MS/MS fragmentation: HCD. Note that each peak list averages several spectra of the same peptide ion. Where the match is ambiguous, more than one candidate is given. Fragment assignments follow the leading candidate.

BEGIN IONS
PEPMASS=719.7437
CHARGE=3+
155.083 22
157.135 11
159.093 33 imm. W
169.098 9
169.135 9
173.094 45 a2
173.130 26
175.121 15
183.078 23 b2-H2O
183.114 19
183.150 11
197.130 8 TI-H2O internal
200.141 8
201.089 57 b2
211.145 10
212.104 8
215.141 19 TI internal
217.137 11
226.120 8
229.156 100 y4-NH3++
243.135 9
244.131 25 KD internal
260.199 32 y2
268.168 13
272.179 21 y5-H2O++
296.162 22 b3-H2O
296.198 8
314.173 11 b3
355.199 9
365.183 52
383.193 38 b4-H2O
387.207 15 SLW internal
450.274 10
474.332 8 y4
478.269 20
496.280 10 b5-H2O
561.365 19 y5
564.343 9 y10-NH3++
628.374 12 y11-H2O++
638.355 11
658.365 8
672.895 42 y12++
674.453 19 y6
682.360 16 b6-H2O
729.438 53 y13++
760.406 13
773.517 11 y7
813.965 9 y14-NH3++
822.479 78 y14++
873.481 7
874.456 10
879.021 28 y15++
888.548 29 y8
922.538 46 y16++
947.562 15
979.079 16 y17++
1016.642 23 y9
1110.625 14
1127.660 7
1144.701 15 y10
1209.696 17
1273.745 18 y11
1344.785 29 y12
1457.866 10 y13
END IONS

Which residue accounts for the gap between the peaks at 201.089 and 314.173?
The observed gap, 113.084, agrees with the residue mass of leucine or isoleucine (L/I), 113.084.

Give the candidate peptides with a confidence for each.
{"EALSLWLAEQKDVLSTILK": "99%"}